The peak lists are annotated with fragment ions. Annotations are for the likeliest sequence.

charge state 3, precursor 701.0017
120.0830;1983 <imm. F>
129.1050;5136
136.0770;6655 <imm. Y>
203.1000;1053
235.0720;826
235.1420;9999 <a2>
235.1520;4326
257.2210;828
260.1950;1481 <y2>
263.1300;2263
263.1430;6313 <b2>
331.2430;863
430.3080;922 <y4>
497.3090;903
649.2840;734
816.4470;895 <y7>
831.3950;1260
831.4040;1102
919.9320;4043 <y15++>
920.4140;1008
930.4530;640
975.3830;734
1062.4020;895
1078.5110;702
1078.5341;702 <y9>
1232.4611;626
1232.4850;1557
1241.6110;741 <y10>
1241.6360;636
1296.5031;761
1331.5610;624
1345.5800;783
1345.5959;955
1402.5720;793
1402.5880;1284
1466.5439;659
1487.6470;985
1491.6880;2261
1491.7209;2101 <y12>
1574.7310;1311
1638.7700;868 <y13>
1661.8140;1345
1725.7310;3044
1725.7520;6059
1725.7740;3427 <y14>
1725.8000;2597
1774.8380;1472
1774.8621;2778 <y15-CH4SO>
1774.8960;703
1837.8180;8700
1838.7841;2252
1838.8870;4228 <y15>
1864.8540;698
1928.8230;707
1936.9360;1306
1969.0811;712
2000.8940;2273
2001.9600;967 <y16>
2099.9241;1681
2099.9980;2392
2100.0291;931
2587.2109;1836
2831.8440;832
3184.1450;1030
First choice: VYLSM(ox)SYYFDRDDVALK
Match confidence: 0.99
Modified residues: oxidation on M5 | Molecular formula: C96H141N21O30S | Calculated mass: 2099.9874 Da | Precursor error: -2.0 ppm | Matched intensity: 38% | Bonds covered: 10 of 16 | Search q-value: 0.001 | Species: Homo sapiens | Precursor neutral mass: 2099.983 Da

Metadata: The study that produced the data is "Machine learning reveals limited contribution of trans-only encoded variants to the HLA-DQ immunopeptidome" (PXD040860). Taxon: Homo sapiens. Sample details: run type: fraction series; strain: IHW09084; material: HLA-homozygous B lymphoblastoid cells; medium: RPMI with 15% fetal bovine serum and sodium pyruvate; extract: HLA-DQ-bound peptides (SPVL3 antibody affinity eluate); fraction: RP-HPLC fraction 24. No protease was used to prepare these peptides. Spectra were acquired on TripleTOF 5600.